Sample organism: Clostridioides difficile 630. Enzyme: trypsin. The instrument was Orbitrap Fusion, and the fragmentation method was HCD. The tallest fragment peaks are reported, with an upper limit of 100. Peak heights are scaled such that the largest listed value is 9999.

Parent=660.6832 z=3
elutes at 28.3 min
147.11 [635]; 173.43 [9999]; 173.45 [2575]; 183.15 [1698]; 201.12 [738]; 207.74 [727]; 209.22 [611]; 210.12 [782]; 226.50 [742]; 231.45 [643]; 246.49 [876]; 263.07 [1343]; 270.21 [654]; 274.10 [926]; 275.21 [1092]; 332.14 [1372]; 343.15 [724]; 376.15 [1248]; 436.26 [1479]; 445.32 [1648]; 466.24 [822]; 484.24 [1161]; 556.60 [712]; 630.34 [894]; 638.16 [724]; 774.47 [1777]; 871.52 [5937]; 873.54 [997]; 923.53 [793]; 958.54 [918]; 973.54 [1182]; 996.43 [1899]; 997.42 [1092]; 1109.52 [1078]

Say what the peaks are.
147.11: y1 +K
275.21: y2 +K
445.32: y4 +GI
774.47: y7 +ISE
871.52: y8 +P
436.26: y8++
263.07: b2 +M(ox)N(deam)
376.15: b3 +I
996.43: b8
1109.52: b9 +L
274.10: int(SEG)
484.24: int(PISEG)

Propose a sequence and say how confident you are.
* M(ox)N(deam)ITKFEDLPISEGIKK (0.99)

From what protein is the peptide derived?
ATP-dependent RNA helicase CshA (CD630_07610, Q189V7), residues 1 to 17.

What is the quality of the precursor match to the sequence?
We calculate m/z 660.6835, so the error is -0.4 ppm.

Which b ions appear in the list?
b2, b3, b8 and b9.

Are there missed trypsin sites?
Cleavage was missed after K5 and K16, for a total of 2.